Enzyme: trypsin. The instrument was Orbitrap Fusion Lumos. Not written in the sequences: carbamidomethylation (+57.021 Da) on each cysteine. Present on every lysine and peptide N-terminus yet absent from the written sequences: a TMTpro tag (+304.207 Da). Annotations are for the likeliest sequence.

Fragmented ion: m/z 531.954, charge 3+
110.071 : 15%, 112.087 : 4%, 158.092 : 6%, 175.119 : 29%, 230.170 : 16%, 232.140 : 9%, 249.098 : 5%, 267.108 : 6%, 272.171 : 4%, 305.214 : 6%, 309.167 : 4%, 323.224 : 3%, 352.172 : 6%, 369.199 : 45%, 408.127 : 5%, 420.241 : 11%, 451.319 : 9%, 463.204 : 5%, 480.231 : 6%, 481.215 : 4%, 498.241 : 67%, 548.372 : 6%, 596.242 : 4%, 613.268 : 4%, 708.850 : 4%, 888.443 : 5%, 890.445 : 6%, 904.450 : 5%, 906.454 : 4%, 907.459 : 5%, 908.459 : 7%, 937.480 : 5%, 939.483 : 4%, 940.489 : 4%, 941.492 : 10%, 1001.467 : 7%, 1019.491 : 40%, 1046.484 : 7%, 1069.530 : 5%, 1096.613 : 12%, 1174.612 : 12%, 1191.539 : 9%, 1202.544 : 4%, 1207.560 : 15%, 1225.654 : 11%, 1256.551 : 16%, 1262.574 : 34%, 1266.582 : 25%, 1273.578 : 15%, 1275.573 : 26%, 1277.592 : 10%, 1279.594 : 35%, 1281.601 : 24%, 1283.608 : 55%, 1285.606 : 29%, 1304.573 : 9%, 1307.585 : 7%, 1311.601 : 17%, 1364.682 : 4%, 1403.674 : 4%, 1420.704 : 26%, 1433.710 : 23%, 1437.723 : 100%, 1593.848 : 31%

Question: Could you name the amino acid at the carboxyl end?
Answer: The residue is arginine (R).

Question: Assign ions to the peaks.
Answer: 175.12 y1 +R; 232.14 y2 +G; 369.20 y3 +H; 498.24 y4 +E; 613.27 y5 +D; 1174.61 y7 +EK; 420.24 b1 +D; 1096.61 b4 +EKD; 1225.65 b5 +E; 158.09 y1-NH3; 352.17 y3-NH3; 480.23 y4-H2O; 481.22 y4-NH3; 596.24 y5-NH3; 1593.85 precursor; 110.07 imm H; 112.09 imm R-NH3; 305.21 intact tag

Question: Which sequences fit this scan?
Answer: DEKDEHGR (almost certain)